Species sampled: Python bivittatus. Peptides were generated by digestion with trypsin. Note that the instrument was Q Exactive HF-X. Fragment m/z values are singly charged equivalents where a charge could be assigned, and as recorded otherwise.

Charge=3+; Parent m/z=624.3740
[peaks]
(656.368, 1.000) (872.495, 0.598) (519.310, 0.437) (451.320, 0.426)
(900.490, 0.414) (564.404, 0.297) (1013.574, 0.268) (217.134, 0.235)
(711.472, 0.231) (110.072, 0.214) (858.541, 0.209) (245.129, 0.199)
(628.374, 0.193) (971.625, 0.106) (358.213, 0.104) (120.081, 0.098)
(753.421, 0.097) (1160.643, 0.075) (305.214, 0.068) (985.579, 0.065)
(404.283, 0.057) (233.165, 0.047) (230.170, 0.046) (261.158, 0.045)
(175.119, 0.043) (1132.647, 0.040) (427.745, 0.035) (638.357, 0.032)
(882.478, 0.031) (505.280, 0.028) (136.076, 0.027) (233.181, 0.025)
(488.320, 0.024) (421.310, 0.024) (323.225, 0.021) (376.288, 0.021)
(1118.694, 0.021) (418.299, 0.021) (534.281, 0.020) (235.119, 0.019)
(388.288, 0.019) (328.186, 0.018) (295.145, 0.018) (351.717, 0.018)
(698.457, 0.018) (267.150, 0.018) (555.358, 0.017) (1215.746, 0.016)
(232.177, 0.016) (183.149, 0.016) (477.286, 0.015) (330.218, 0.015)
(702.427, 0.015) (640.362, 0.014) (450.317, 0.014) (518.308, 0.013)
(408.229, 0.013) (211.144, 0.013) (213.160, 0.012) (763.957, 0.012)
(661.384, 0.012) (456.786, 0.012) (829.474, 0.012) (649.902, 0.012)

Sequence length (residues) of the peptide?
Peptide length = 10 residues.

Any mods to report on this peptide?
Yes, list a TMTpro tag on the N-terminus and a TMTpro tag on K10.

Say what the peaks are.
451.320: y1
564.404: y2
711.472: y3
858.541: y4
971.625: y5
1118.694: y6
1215.746: y7
404.283: b1
519.310: b2
656.368: b3
753.421: b4
900.490: b5
1013.574: b6
1160.643: b7
638.357: b3-H2O
882.478: b5-H2O
376.288: a1
628.374: a3
872.495: a5
985.579: a6
1132.647: a7
217.134: int(PF-CO)
233.165: int(FL-CO)
235.119: int(HP)
245.129: int(PF)
261.158: int(FL)
267.150: int(FF-CO)
295.145: int(FF)
358.213: int(PFL)
408.229: int(FLF)
505.280: int(PFLF)
110.072: Imm-H
120.081: Imm-F
305.214: cleaved tag

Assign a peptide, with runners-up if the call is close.
- [TMTpro]-VDHPFLFFIK[TMTpro] (99%)

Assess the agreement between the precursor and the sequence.
We calculate m/z 624.3740, so the error is 0.0 ppm.

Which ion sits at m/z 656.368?
The signal at m/z 656.368 corresponds to b3, namely the first 3 residues (VDH), charge 1+.

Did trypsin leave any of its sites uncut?
It has none.